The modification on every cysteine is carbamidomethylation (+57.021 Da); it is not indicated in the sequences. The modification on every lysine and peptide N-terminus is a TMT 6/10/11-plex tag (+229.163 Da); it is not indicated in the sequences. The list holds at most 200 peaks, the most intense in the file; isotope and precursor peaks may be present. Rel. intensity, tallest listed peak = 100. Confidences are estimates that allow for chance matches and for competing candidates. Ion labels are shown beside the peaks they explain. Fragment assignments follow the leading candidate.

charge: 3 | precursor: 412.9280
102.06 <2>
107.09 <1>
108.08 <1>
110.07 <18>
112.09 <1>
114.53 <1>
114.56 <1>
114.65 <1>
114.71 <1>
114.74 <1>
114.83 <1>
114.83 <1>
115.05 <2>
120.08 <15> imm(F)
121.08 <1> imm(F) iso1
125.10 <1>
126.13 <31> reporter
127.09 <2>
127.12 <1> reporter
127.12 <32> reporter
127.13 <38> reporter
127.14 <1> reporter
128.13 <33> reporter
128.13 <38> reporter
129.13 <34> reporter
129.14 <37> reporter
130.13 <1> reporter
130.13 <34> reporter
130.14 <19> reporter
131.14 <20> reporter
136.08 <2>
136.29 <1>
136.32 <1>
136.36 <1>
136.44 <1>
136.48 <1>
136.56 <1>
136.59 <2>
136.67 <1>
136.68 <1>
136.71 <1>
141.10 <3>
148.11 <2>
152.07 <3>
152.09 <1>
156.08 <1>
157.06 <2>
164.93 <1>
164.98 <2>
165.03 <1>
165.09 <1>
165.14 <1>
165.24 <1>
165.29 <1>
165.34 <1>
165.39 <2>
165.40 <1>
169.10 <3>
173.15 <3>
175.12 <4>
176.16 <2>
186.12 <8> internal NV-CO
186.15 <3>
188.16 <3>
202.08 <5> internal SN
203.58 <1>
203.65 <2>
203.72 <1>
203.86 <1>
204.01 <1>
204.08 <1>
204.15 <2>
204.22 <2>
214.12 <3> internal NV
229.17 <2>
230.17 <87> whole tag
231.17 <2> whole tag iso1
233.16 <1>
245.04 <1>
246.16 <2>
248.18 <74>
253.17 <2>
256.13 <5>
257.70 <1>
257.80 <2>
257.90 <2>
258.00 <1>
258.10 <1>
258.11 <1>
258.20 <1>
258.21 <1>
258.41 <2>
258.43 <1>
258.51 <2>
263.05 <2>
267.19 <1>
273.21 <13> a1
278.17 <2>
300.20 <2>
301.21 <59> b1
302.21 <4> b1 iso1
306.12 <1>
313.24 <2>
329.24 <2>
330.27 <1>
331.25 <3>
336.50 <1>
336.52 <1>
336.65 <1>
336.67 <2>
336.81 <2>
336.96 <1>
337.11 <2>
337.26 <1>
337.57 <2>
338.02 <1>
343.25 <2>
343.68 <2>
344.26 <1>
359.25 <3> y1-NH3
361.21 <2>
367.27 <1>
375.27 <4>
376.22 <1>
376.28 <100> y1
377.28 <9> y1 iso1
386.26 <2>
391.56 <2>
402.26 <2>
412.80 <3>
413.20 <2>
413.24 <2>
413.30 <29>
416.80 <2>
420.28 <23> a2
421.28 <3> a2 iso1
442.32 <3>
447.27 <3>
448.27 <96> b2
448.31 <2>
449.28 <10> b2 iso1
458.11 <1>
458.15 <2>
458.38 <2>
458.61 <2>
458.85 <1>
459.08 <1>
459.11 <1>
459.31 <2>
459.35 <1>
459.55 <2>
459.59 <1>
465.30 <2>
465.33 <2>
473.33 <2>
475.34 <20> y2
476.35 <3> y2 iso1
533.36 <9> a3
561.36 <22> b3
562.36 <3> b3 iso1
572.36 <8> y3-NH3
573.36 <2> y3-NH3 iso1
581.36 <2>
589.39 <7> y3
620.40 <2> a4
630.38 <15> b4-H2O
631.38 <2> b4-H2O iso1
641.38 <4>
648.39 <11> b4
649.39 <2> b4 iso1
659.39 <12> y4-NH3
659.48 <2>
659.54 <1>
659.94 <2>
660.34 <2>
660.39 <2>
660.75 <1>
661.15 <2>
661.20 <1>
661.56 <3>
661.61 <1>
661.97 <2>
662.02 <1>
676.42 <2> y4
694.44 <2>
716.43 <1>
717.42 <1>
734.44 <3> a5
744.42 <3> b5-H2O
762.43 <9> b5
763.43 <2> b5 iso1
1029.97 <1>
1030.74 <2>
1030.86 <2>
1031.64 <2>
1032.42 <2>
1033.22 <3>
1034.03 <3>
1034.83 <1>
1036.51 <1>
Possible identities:
- AFISNVK (prob. 99%)
PTMs: only the fixed ones | Calculated mass: 1235.7644 Da | Bond coverage: 6 of 6 | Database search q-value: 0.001 | Neutral mass: 1235.762 Da

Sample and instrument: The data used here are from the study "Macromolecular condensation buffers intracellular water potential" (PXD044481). Taxonomy: Mus musculus. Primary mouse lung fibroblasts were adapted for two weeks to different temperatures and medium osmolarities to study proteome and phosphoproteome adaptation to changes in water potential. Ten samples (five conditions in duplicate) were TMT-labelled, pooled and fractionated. Sample conditions: material: primary lung fibroblasts; tmt channels: control, hypoosmotic, hyperosmotic, low temperature, high temperature (duplicates) mixed in one run. The protein sample was treated with trypsin for digestion. Fragmentation was carried out by HCD, with Q Exactive as the instrument.